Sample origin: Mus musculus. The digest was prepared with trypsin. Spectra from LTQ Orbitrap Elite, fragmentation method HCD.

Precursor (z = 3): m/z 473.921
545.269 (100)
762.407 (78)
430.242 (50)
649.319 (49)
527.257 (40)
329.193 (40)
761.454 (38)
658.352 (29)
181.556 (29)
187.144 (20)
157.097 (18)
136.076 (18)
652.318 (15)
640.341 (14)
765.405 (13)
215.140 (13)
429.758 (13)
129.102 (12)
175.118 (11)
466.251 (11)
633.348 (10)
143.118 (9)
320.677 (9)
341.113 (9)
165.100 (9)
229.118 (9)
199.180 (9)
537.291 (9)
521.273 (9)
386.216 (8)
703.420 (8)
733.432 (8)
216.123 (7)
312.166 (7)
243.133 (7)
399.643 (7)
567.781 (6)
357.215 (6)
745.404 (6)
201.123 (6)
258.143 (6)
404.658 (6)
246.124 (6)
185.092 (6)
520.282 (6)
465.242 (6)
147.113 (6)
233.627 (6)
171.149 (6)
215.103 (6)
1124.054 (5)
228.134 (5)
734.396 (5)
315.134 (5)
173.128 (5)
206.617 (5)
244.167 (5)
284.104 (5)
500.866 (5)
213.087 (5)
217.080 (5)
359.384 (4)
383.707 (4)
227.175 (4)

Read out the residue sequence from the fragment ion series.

The precursor, m/z 473.921 with charge state 3+, has neutral mass 1418.741 Da.

Beginning at water plus a proton (19.018), read the y ions from the C-terminus:
y1 175.118: +156.100 = R
y3 329.193: +154.075 = possibly G + P
y4 430.242: +101.049 = T
y5 545.269: +115.027 = D
y6 658.352: +113.083 = L/I
Step from the last y ion to MH+: 761.40 = an unread stretch

In the b series, reading runs from the N-terminus and begins at a proton (1.007):
b2 258.143: +257.136 = possibly A + W, or E + K, or R + T
b3 357.215: +99.072 = V
b4 520.282: +163.067 = Y
b5 649.319: +129.037 = E
b6 762.407: +113.088 = L/I

Result: (257.136 Da)VYELLDT(154.075 Da)R, incomplete where a mass is shown. I and L are not distinguished.

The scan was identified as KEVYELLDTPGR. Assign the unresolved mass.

257.136 Da is KE, whose residues add up to 257.138.
154.075 Da is PG, whose residues add up to 154.074.
Peptide mass: 1418.741 Da (calculated).

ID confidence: confident
What each peak is: 545.269 [y5], 762.407 [b6], 430.242 [y4], 649.319 [b5], 527.257 [y5-H2O], 329.193 [y3], 658.352 [y6], 136.076 [Y immonium], 640.341 [y6-H2O], 215.140 [internal EL-CO], 175.118 [y1], 320.677 [y6-H2O^2+], 165.100 [y3^2+], 229.118 [internal EV], 199.180 [internal LL-CO], 386.216 [y7^2+], 312.166 [y3-NH3], 243.133 [internal EL], 357.215 [b3], 201.123 [internal EV-CO], 258.143 [b2], 520.282 [b4], 206.617 [y4-H2O^2+], 217.080 [internal DT], 227.175 [internal LL]